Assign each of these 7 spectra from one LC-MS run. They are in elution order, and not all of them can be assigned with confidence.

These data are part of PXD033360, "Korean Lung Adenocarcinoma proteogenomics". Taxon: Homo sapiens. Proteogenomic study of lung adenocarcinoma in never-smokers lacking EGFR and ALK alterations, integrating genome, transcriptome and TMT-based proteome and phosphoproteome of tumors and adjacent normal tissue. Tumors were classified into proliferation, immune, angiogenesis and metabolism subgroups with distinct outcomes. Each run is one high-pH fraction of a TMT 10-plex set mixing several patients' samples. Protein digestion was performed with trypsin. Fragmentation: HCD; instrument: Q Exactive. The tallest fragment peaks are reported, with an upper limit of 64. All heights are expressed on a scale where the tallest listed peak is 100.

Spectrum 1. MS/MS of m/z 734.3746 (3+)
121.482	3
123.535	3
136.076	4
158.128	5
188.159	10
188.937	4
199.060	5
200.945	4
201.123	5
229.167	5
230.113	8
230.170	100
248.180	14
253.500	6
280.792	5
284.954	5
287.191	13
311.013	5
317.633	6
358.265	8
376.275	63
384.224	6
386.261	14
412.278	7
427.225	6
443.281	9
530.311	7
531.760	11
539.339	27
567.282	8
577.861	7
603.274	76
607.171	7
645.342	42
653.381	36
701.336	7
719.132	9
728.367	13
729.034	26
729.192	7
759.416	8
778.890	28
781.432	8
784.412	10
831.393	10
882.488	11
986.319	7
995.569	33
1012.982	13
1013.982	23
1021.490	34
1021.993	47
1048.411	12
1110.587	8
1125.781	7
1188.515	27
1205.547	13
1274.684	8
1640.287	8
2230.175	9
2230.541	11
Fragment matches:
| m/z | ion |
|---|---|
| 136.076 | imm. Y |
| 230.113 | int TQ |
| 230.170 | cleaved tag |
| 287.191 | b1 |
| 358.265 | a2 |
| 376.275 | y1 |
| 386.261 | b2 |
| 443.281 | b3 |
| 530.311 | b4 |
| 539.339 | y2 |
| 603.274 | b9++ |
| 645.342 | b5 |
| 653.381 | y3 |
| 701.336 | b11-H2O++ |
| 728.367 | p-NH3+++ |
| 781.432 | y4 |
| 784.412 | b6-NH3 |
| 831.393 | b13++ |
| 882.488 | y5 |
| 995.569 | y6 |
| 1110.587 | y7 |
| 1188.515 | b9-NH3 |
| 1205.547 | b9 |
ID: [TMT6plex]-GVGSDRC[Carbamidomethyl]EDITQNYK[TMT6plex] as its M+1 isotope, probability 99%
Share of listed intensity explained: 58%; Precursor neutral mass: 2200.102 Da (M+1 peak); Order not shown by the fragments: R6-E8

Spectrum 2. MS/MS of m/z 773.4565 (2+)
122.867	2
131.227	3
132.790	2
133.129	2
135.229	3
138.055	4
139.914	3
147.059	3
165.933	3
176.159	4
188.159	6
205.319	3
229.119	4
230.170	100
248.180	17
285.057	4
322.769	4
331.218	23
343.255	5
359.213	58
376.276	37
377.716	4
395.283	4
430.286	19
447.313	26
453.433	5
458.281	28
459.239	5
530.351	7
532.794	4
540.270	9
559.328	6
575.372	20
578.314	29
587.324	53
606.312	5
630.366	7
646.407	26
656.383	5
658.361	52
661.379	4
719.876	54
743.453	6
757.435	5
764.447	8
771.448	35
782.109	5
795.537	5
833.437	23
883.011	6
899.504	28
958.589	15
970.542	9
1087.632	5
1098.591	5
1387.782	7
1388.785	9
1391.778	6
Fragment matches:
| m/z | ion |
|---|---|
| 229.119 | int VE |
| 230.170 | cleaved tag |
| 331.218 | a1 |
| 359.213 | b1 |
| 376.276 | y1 |
| 430.286 | a2 |
| 447.313 | y2 |
| 458.281 | b2 |
| 559.328 | a3 |
| 575.372 | y3 |
| 587.324 | b3 |
| 630.366 | a4 |
| 646.407 | y4 |
| 658.361 | b4 |
| 743.453 | a5 |
| 757.435 | y5-NH3 |
| 764.447 | p-NH3++ |
| 771.448 | b5 |
| 899.504 | b6 |
| 958.589 | y7 |
| 970.542 | b7 |
| 1087.632 | y8 |
| 1098.591 | b8 |
ID: [TMT6plex]-EVEAIQAQAK[TMT6plex] as its M+1 isotope, probability 99%
Share of listed intensity explained: 69%; Precursor neutral mass: 1544.898 Da (M+1 peak); Order not shown by the fragments: none

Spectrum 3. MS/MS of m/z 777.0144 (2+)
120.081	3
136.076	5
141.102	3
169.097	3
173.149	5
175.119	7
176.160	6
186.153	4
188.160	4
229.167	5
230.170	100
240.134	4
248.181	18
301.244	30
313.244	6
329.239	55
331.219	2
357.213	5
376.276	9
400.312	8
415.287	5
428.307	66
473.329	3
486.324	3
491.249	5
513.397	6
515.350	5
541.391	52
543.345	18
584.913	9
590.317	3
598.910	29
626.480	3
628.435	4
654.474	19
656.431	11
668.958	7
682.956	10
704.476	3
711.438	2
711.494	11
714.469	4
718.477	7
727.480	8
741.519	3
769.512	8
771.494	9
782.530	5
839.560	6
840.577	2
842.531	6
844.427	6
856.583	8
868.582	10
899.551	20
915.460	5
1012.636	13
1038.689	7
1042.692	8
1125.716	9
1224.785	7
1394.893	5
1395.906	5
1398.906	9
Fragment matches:
| m/z | ion |
|---|---|
| 141.102 | int PA-CO |
| 169.097 | int PA |
| 230.170 | cleaved tag |
| 240.134 | int PAA |
| 301.244 | a1 |
| 329.239 | b1 |
| 357.213 | y4 |
| 400.312 | a2 |
| 415.287 | int GK[TMT6plex] |
| 428.307 | b2 |
| 486.324 | int AGK[TMT6plex] |
| 513.397 | a3 |
| 541.391 | b3 |
| 543.345 | int GAGK[TMT6plex] |
| 598.910 | b8++ |
| 626.480 | a4 |
| 654.474 | b4 |
| 682.956 | b10++ |
| 711.494 | b5 |
| 714.469 | y5 |
| 718.477 | b11++ |
| 771.494 | y6 |
| 782.530 | b6 |
| 839.560 | b7 |
| 842.531 | y7 |
| 899.551 | y8 |
| 1012.636 | y9 |
| 1125.716 | y10 |
| 1224.785 | y11 |
ID: [TMT6plex]-VVIIGAGK[TMT6plex]PAAV, probability 99%
Share of listed intensity explained: 71%; Precursor neutral mass: 1552.014 Da; Specificity: one end was not made by the enzyme; Order not shown by the fragments: P9-A10

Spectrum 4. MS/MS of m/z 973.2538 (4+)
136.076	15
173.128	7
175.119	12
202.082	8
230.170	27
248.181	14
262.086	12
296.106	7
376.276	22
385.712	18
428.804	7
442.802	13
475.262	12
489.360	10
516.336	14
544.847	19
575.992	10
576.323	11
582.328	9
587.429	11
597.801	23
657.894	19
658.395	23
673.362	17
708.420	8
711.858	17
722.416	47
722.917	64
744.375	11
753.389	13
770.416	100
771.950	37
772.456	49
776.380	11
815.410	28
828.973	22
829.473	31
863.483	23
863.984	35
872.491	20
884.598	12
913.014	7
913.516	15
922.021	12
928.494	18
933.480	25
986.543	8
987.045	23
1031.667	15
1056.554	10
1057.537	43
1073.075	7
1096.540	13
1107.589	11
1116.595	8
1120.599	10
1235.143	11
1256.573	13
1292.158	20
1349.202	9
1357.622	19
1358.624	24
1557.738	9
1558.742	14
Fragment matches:
| m/z | ion |
|---|---|
| 230.170 | cleaved tag |
| 376.276 | y1 |
| 489.360 | y2 |
| 597.801 | b8++ |
| 711.858 | b10++ |
| 744.375 | b4 |
| 776.380 | b11++ |
| 815.410 | b5 |
| 928.494 | b6 |
| 1056.554 | y16++ |
| 1057.537 | b7 |
| 1120.599 | y17++ |
| 1292.158 | y20++ |
ID: [TMT6plex]-EQQEAIEHIDEVQNEID[Dehydrated]RLNEQASEEILK[TMT6plex], probability 10%; or [TMT6plex]-EQQEAIEHIDEVQNEIDRLNEQAS[Dehydrated]EEILK[TMT6plex], probability 10%; or [TMT6plex]-EQQEAIEHIDEVQNE[Dehydrated]IDRLNEQASEEILK[TMT6plex], probability 5%; or [TMT6plex]-EQQEAIEHIDEVQNEIDRLNE[Dehydrated]QASEEILK[TMT6plex], probability 5%
Positional isomers that this scan does not fully resolve.
Precursor neutral mass: 3888.986 Da

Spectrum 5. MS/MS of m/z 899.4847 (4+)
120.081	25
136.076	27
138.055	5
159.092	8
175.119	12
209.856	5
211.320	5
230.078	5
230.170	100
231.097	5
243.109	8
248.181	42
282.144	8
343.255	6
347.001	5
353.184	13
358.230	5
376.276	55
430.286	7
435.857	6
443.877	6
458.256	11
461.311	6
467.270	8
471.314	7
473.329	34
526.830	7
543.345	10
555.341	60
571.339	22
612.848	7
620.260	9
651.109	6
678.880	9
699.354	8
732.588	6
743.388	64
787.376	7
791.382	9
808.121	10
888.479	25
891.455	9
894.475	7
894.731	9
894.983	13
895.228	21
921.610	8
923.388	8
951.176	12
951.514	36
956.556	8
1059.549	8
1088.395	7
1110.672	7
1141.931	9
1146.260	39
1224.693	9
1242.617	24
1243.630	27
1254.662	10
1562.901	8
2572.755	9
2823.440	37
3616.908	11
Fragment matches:
| m/z | ion |
|---|---|
| 230.078 | int GDG |
| 230.170 | cleaved tag |
| 243.109 | int GGGA |
| 376.276 | y1 |
| 458.256 | b3 |
| 461.311 | y4++ |
| 526.830 | y5++ |
| 543.345 | a4 |
| 555.341 | y6++ |
| 571.339 | b4 |
| 612.848 | y7++ |
| 743.388 | b6 |
| 808.121 | y17+++ |
| 891.455 | b17++ |
| 894.475 | p-H2O++++ |
| 894.731 | p-NH3++++ |
| 894.983 | p-NH3++++ 13C |
| 895.228 | p-NH3++++ 13C2 |
| 921.610 | y4 |
| 1224.693 | y7 |
| 1242.617 | b23++ |
ID: [TMT6plex]-GGNIGDGGGAADRVINQILTEMDGMSTK[TMT6plex]K[TMT6plex] as its M+2 isotope, probability 90%
Share of listed intensity explained: 46%; Precursor neutral mass: 3593.910 Da (M+2 peak); Order not shown by the fragments: G1-N3, G5-D6, G7-D12, R13-Q17, I18-M22, S26-K28

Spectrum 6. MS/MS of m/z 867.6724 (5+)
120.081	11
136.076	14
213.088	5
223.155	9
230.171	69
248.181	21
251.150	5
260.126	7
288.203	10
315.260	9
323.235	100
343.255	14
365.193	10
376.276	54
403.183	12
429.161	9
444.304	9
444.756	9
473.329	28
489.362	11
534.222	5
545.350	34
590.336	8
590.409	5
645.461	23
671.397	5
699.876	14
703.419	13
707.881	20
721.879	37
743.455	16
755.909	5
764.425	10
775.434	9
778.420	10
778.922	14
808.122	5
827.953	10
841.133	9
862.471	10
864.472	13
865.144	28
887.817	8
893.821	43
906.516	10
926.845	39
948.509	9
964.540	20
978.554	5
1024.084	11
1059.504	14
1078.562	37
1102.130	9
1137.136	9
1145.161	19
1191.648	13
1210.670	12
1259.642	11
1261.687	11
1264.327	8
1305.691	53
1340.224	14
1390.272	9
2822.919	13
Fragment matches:
| m/z | ion |
|---|---|
| 120.081 | imm. F |
| 136.076 | imm. Y |
| 223.155 | int HL-CO |
| 230.171 | cleaved tag |
| 251.150 | int HL |
| 260.126 | int SAT |
| 315.260 | a1 |
| 323.235 | y3++ |
| 343.255 | b1 |
| 365.193 | int LNH |
| 376.276 | y1 |
| 444.304 | b2 |
| 534.222 | int PTYGD |
| 545.350 | b3 |
| 645.461 | y3 |
| 721.879 | b11++ |
| 743.455 | b5 |
| 778.420 | b12++ |
| 778.922 | b12++ 13C |
| 827.953 | b13++ |
| 841.133 | y21+++ |
| 862.471 | b14-H2O++ |
| 893.821 | y23+++ |
| 906.516 | b6 |
| 926.845 | y24+++ |
| 948.509 | b16-H2O++ |
| 964.540 | y25+++ |
| 1078.562 | b8 |
| 1191.648 | b9 |
| 1210.670 | y20++ |
| 1305.691 | b10 |
| 1340.224 | y23++ |
ID: [TMT6plex]-LTTPTYGDLNHLVSATMSGVTTSLRFPGQLNADLRK[TMT6plex] as its M+1 isotope, probability 50%; or [TMT6plex]-LTTPTYGDLNHLVSATMSGVTTSLRFPGQLN[Deamidated]ADLRK[TMT6plex], probability 20%; or [TMT6plex]-LTTPTYGDLNHLVSATMSGVTTSLRFPGQ[Deamidated]LNADLRK[TMT6plex], probability 15%
The 1 Da shift has two readings: isotope or deamidation.
Precursor neutral mass: 4333.326 Da (M+1 peak)

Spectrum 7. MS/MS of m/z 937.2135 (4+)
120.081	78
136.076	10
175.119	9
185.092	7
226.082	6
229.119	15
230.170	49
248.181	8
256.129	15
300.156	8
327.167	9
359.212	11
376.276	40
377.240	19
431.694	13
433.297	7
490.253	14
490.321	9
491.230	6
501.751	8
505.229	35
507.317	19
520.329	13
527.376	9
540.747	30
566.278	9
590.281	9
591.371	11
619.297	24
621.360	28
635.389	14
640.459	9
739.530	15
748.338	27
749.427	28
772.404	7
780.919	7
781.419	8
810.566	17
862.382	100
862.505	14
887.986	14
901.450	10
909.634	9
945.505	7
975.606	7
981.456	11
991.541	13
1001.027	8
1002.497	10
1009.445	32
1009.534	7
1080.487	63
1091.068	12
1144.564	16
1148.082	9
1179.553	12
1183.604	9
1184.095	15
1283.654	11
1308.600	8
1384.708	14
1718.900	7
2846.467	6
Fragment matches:
| m/z | ion |
|---|---|
| 120.081 | imm. F |
| 136.076 | imm. Y |
| 229.119 | int VE |
| 230.170 | cleaved tag |
| 300.156 | int AVE |
| 359.212 | b1 |
| 376.276 | y1 |
| 490.253 | b2 |
| 507.317 | y2 |
| 619.297 | b3 |
| 621.360 | y3 |
| 748.338 | b4 |
| 749.427 | y4 |
| 772.404 | y11-NH3++ |
| 780.919 | y11++ |
| 781.419 | y11++ 13C |
| 862.382 | b5 |
| 862.505 | y5 |
| 887.986 | y13++ |
| 945.505 | y14++ |
| 981.456 | a6 |
| 991.541 | y6 |
| 1001.027 | y15-NH3++ |
| 1009.445 | b6 |
| 1009.534 | y15++ |
| 1080.487 | b7 |
| 1091.068 | y16++ |
| 1148.082 | y17++ |
| 1179.553 | b8 |
| 1183.604 | y18++ |
| 1283.654 | y20++ |
| 1308.600 | b9 |
ID: [TMT6plex]-EMEENFAVEAANYQDTIGRLQDEIQNMK[TMT6plex] as its M+1 isotope, probability 99%
Share of listed intensity explained: 65%; Precursor neutral mass: 3744.825 Da (M+1 peak); Order not shown by the fragments: T16-I17, G18-D22